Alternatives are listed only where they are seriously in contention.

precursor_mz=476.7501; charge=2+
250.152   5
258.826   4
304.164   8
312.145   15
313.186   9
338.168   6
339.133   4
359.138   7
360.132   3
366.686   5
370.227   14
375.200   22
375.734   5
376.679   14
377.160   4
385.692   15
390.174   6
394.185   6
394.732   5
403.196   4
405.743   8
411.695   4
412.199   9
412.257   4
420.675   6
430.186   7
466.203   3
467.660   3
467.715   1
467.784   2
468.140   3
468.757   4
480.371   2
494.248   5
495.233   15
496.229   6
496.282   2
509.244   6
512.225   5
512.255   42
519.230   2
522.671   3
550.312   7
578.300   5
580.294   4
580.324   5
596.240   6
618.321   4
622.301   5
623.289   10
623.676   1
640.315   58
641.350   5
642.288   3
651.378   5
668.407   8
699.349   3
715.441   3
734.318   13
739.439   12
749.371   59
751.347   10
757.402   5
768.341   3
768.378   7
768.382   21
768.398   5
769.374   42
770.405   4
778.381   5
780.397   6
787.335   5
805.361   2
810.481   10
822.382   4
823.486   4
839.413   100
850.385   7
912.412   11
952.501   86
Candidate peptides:
1. LAQQHAER (0.99)
Chemical formula: C39H65N15O13
Error: -3.1 ppm
Cleavages seen: 7 of 7
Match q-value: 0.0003
Protein: Pantothenate synthetase (panC, Q9A6C8)
Measured neutral mass: 951.486 Da
Residues the ladder does not order: none
What each peak is: 304.16 [y2]; 312.15 [y5-NH3^2+]; 313.19 [b3]; 375.20 [y3]; 394.19 [internal QQH]; 411.70 [y7-NH3^2+]; 466.20 [internal QHAE]; 494.25 [y4-H2O]; 495.23 [y4-NH3]; 512.26 [y4]; 550.31 [a5]; 578.30 [b5]; 622.30 [y5-H2O]; 623.29 [y5-NH3]; 640.32 [y5]; 751.35 [y6-NH3]; 768.38 [y6]; 778.38 [b7]; 822.38 [y7-NH3]; 839.41 [y7]; 952.50 [precursor]

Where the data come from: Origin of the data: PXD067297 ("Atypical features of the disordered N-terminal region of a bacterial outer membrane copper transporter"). Organism of origin: Caulobacter vibrioides NA1000. Experimental condition: strain: NA1000; medium: PYE. Proteolysis was carried out with trypsin. Spectra were acquired on timsTOF Pro.